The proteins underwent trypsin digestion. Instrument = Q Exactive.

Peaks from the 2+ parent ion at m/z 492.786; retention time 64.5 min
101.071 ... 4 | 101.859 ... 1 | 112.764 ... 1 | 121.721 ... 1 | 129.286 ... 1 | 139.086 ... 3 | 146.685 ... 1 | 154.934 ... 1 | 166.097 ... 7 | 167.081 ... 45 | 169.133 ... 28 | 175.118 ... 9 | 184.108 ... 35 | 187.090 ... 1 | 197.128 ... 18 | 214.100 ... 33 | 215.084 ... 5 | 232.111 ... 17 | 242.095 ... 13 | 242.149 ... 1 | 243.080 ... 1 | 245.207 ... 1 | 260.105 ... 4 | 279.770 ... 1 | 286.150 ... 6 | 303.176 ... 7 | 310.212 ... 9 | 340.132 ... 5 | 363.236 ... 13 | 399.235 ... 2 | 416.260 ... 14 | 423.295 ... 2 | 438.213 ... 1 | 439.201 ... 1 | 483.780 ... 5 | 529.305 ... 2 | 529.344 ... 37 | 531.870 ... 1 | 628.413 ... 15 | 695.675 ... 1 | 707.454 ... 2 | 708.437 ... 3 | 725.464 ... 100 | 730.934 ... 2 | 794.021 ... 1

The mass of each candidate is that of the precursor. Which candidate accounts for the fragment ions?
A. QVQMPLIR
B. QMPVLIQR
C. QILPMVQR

Answer: B

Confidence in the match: 99%
Peak assignments: {"y6": 725.464, "y4": 529.344, "int(PV-CO)": 169.133, "int(PV)": 197.128, "a2": 232.111, "y5": 628.413, "y3": 416.260, "y6^2": 363.236, "b2-H2O": 242.095, "y1": 175.118, "int(PVL)": 310.212, "y2": 303.176, "y2-NH3": 286.150, "precursor-H2O^2": 483.780, "b3-NH3": 340.132, "b2": 260.105, "a1": 101.071, "y6-NH3": 708.437, "int(PVLI)": 423.295, "y3-NH3": 399.235, "int(IQ)": 242.149, "b2-NH3": 243.080, "b4-NH3": 439.201, "b4-H2O": 438.213}